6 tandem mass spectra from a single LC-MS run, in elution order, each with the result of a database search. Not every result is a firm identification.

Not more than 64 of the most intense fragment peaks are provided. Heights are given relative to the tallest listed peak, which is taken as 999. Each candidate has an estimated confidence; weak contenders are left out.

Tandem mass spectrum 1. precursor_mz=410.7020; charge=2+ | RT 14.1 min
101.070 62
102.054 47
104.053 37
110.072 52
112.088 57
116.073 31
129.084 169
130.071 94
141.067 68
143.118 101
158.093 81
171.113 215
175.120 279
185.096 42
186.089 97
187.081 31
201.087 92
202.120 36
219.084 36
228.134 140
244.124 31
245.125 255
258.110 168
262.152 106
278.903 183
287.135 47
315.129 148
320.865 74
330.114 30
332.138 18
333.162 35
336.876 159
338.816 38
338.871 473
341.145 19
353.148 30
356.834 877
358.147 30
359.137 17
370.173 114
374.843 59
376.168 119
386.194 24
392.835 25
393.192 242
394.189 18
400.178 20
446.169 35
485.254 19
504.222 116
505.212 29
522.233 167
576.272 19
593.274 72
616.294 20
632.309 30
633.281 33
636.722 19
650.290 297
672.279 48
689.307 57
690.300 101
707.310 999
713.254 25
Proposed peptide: LGGAEMSR, high, 99%
Peak assignments: y1 at 175.120 | y2 at 262.152 | y3 at 393.192 | y4 at 522.233 | y5 at 593.274 | y6 at 650.290 | y7 at 707.310 | b2 at 171.113 | b3 at 228.134 | y1-NH3 at 158.093 | y2-NH3 at 245.125 | y3-NH3 at 376.168 | y4-H2O at 504.222 | y4-NH3 at 505.212 | y7-H2O at 689.307 | a2 at 143.118 | internal GGA at 186.089 | internal AE at 201.087 | internal GAE at 258.110 | internal GGAE at 315.129 | E immonium at 102.054 | M immonium at 104.053 | R-NH3 immonium at 112.088

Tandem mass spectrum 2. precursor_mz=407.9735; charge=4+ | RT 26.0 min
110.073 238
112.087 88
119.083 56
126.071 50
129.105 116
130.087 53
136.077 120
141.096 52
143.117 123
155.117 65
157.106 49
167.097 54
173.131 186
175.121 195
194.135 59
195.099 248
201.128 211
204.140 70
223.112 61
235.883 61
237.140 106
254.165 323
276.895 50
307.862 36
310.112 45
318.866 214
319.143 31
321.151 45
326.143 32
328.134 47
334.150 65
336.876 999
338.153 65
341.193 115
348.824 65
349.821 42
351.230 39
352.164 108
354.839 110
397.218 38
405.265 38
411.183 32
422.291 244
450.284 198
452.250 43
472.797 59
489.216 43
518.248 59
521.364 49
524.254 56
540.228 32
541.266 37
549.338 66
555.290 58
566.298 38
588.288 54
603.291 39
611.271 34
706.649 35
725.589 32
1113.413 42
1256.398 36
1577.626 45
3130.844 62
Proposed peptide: RPPVVTVMGHVDHGK, fairly high, 90%
Peak assignments: y3 at 341.193 | y5 at 555.290 | b2 at 254.165 | b4 at 450.284 | y1-NH3 at 130.087 | a4 at 422.291 | H immonium at 110.073 | R-NH3 immonium at 112.087

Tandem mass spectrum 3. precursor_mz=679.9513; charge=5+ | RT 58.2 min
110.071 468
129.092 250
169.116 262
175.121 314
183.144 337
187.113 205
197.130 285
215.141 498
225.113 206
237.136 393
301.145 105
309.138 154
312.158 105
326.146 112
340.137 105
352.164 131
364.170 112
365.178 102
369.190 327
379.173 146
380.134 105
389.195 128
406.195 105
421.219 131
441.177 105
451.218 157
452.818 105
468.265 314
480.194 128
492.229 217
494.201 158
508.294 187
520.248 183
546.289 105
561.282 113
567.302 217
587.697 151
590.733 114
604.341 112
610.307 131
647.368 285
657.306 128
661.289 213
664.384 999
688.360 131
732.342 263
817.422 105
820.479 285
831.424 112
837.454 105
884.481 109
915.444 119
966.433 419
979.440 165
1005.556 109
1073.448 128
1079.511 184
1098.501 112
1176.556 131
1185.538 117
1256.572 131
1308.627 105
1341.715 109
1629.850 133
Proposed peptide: ELSPGEHVLSHGTTASLSTITTNGGQGVPVVHGR, low, 60%
Peak assignments: y1 at 175.121 | y4 at 468.265 | y6 at 664.384 | y8 at 820.479 | y10 at 1005.556 | y6-NH3 at 647.368 | y17-H2O++ at 831.424 | b3-H2O at 312.158 | b7-H2O at 732.342 | b27-NH3++ at 1308.627 | a2 at 215.141 | internal PGEHV at 520.248 | H immonium at 110.071

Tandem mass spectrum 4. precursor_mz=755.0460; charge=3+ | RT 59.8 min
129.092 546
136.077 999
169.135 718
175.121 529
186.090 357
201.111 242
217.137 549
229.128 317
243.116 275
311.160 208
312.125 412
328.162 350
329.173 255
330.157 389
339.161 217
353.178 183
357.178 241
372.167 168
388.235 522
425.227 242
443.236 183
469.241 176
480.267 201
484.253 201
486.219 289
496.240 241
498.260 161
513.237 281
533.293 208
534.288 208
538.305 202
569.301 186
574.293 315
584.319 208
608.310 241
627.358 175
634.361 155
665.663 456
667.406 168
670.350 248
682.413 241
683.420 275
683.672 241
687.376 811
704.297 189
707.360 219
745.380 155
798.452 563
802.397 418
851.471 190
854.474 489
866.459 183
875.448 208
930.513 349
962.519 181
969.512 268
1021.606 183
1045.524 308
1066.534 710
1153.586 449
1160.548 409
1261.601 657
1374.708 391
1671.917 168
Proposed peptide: IMTTSGGGALLTDDKDIADNVR, fairly high, 90%
Peak assignments: y1 at 175.121 | y3 at 388.235 | y5 at 574.293 | y6 at 687.376 | y7 at 802.397 | y8 at 930.513 | y9 at 1045.524 | y10 at 1160.548 | y11 at 1261.601 | y12 at 1374.708 | y6-NH3 at 670.350 | y21-H2O++ at 1066.534 | b3-H2O at 328.162 | a2 at 217.137

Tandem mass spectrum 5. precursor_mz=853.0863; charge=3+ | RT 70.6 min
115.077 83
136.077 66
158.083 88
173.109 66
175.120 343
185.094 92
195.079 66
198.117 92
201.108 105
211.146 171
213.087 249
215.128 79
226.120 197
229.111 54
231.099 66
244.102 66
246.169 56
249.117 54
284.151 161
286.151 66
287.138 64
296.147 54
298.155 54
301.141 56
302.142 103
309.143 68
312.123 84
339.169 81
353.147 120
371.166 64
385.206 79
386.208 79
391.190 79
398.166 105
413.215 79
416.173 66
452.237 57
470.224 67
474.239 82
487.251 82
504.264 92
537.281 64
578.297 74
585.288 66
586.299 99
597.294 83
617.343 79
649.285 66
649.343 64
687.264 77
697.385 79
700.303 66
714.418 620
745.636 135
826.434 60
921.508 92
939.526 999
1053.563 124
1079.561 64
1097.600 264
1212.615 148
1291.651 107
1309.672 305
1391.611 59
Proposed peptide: TSLTEATQDAVMPDGTPQPLITDR, fairly high, 90%
Peak assignments: y1 at 175.120 | y3 at 391.190 | y6 at 714.418 | y8 at 939.526 | y10 at 1097.600 | y11 at 1212.615 | y12 at 1309.672 | y4-NH3 at 487.251 | y6-NH3 at 697.385 | y8-H2O at 921.508 | y12-H2O at 1291.651 | b4-H2O at 385.206 | b6-H2O at 585.288 | internal PD-CO at 185.094 | internal PL at 211.146 | internal PD at 213.087 | internal PQ at 226.120 | internal TE at 231.099

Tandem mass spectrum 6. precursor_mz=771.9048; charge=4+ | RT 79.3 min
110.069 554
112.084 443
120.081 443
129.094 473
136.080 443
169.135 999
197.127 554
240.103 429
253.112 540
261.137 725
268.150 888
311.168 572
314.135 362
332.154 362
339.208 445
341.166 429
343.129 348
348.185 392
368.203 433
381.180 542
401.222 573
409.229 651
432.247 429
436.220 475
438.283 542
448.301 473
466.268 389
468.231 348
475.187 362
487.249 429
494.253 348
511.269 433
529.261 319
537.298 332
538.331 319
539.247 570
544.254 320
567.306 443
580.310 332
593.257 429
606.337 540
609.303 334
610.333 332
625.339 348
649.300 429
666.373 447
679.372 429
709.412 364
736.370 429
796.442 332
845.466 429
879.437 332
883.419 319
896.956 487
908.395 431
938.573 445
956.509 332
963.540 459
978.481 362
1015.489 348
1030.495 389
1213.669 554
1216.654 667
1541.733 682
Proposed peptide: VPVAAEVLDATGAVTGYTRHDLIETSVSGR, low, 60%
Peak assignments: b2 at 197.127 | b6 at 567.306 | b7 at 666.373 | y4-NH3 at 401.222 | a2 at 169.135 | H immonium at 110.069

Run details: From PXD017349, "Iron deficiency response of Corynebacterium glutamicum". Source species: Corynebacterium glutamicum ATCC 13032. Peptides were produced with trypsin as the protease. Instrument = TripleTOF 6600.